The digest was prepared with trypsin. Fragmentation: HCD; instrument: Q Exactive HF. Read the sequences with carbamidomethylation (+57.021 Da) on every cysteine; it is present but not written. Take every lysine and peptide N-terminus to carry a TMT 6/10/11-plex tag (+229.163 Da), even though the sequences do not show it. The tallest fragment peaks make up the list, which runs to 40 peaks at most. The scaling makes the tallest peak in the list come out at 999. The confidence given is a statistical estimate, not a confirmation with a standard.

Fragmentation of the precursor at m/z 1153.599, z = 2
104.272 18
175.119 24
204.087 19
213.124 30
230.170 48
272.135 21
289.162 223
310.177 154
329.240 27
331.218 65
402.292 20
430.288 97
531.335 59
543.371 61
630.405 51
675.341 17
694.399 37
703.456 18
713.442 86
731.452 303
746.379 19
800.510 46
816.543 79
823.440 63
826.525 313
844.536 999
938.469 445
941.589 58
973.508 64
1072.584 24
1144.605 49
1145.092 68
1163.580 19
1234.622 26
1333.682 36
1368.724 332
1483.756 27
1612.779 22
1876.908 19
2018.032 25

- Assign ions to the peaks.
  175.12 -> y(1); 230.17 -> intact tag; 272.14 -> y(2)-NH3; 289.16 -> y(2); 331.22 -> b(1); 402.29 -> a(2); 430.29 -> b(2); 531.34 -> b(3); 675.34 -> y(6); 694.40 -> b(4); 746.38 -> y(7); 823.44 -> b(5); 938.47 -> b(6); 973.51 -> y(10); 1072.58 -> y(11); 1145.09 -> p-NH3^2+; 1163.58 -> b(8); 1234.62 -> b(9); 1333.68 -> b(10); 1368.72 -> y(14); 1483.76 -> y(15); 1876.91 -> y(18); 2018.03 -> b(18)

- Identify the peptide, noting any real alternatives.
  TVTYEDPQAVGGLASALDNR
Est. probability: 0.99

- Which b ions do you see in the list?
  b1, b2, b3, b4, b5, b6, b8, b9, b10 and b18.